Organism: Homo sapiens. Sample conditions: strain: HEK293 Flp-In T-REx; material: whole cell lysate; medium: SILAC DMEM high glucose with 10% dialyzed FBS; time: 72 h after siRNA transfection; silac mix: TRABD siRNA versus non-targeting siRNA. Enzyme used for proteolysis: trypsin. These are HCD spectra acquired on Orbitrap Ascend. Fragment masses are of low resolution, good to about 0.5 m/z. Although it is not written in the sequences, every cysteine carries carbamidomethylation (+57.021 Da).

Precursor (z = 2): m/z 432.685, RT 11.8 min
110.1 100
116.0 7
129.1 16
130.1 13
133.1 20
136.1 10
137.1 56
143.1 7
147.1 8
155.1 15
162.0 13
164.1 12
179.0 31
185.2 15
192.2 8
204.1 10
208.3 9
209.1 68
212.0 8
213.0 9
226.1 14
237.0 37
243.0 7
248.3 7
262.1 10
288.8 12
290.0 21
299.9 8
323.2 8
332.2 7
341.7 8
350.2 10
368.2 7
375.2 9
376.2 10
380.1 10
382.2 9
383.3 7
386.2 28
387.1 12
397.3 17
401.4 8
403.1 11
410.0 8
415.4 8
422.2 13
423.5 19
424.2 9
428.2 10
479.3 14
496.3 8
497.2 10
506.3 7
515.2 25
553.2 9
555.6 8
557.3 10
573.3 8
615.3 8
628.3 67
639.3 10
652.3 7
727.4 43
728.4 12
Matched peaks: [(179.0, "y1 +C"), (428.2, "b4"), (557.3, "b5 +E"), (423.5, "precursor-H2O^2+"), (136.1, "imm Y")]
Peptide call: K[Label:13C(6)15N(2)]YGAEEC
Certainty: 0.80